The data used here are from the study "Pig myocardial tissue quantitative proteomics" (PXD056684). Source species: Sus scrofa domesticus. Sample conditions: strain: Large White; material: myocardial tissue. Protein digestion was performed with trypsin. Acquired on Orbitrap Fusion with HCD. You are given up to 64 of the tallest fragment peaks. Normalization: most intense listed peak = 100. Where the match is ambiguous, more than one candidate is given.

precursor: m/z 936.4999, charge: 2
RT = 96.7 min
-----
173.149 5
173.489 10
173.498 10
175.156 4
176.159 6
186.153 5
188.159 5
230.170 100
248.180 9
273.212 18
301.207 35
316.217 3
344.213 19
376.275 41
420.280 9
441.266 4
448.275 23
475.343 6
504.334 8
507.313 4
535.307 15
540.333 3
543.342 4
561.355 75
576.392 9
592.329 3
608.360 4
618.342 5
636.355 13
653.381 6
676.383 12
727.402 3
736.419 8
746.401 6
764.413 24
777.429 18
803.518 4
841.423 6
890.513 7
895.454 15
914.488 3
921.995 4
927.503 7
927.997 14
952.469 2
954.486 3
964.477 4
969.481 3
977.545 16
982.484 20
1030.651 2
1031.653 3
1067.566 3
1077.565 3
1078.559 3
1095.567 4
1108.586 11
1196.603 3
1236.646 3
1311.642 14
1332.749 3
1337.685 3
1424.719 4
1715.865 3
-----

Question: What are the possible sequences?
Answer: (+229.16)-AFSTQMSITDGQK(+229.16), probability 0.99

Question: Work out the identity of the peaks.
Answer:
intact tag: 230.170
a1: 273.212
b1: 301.207
y1: 376.275
a2: 420.280
b2: 448.275
y2: 504.334
a3: 507.313
b3: 535.307
y3-H2O: 543.342
y3: 561.355
a4: 608.360
b4-H2O: 618.342
b4: 636.355
y4: 676.383
a5: 736.419
b5-H2O: 746.401
b5: 764.413
y5: 777.429
y6: 890.513
b6: 895.454
a7: 954.486
b7-H2O: 964.477
y7: 977.545
b7: 982.484
b8-H2O: 1077.565
b8: 1095.567
y8: 1108.586
y9: 1236.646
b10: 1311.642
y10: 1337.685
y11: 1424.719
Probable co-eluting peptide: (+229.16)-NPVGEDQVNLTVK(+229.16) [z=2] - b2 441.266, y2 475.343, b3 540.333, y3 576.392, y5 803.518, b6 841.423, b7 969.481, y7 1030.651